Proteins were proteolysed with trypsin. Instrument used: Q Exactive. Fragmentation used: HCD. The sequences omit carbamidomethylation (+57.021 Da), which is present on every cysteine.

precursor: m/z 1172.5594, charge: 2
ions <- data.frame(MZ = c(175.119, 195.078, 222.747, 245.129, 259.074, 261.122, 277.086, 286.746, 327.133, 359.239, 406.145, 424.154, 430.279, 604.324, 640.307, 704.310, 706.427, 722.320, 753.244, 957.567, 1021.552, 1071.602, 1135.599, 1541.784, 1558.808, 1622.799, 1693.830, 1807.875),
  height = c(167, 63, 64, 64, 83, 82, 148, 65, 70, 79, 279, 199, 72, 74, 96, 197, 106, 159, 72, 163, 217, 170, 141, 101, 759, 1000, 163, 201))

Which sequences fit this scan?
1. EM[Oxidation]FLNAPFNENPAM[Oxidation]LYAAIR (very high)

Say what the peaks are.
y1+ 175.119, internal PF 245.129, b2-H2O+ 259.074, b2+ 277.086, y3+ 359.239, b3-H2O+ 406.145, b3+ 424.154, y4+ 430.279, b6-H2O+ 704.310, y6+ 706.427, b6+ 722.320, y9+ 1021.552, y10-CH4SO+ 1071.602, y10+ 1135.599, y14-CH4SO+ 1558.808, y14+ 1622.799, y15+ 1693.830, y16+ 1807.875

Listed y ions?
y1, y3, y4, y6, y9, y10, y14, y15 and y16.

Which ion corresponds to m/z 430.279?
Ion: y4+. m/z: 430.279. Corresponds to the last 4 residues (AAIR), charge 1+.

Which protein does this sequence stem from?
Glucose-6-phosphate isomerase (pgi, B0MH85, Anaerostipes caccae), residues 238 to 257.

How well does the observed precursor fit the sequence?
The mass error is +0.6 ppm, as the calculated m/z is 1172.5587.